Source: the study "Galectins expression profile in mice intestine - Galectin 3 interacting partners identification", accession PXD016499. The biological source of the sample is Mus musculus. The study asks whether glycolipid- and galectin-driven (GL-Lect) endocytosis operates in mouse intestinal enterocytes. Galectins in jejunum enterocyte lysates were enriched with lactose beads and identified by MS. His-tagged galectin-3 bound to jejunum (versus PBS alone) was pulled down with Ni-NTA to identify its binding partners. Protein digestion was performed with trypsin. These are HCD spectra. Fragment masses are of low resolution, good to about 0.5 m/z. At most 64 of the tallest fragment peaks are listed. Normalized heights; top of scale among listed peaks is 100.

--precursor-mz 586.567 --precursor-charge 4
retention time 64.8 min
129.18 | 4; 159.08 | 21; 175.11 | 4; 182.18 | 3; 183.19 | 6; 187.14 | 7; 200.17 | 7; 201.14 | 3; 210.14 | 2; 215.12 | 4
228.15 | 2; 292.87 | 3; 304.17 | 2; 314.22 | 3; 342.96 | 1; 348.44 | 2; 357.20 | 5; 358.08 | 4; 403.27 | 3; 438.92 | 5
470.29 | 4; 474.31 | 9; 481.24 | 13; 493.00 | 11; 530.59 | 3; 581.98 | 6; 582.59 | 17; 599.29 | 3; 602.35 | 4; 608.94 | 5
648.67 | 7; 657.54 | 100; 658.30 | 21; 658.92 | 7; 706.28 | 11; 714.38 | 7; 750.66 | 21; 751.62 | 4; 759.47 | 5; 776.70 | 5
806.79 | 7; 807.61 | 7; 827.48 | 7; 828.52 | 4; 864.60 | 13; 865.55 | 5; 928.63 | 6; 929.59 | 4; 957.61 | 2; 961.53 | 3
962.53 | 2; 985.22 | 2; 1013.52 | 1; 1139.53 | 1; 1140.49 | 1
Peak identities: 175.11 is y1 +R, 304.17 is y2 +E, 403.27 is y3 +V, 474.31 is y4 +A, 602.35 is y5 +Q, 608.94 is y10 2+, 657.54 is y11 2+ +P, 864.60 is y14 2+ +DIW, 928.63 is y15 2+ +K, 985.22 is y16 2+ +L, 706.28 is y17 3+ +F, 228.15 is b2 +QV, 210.14 is b2-H2O, 357.20 is b3-H2O, 470.29 is b4-H2O, 599.29 is b5-NH3, 714.38 is b6-NH3, 200.17 is a2, 750.66 is y12 2+ or b12 2+, 159.08 is imm(W)
Top hit: QVFLKDIWPTRDEIQAVER
Conf.: 99%
Mods: none
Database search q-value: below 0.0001
Taxon: Mus musculus
Neutral mass: 2342.239 Da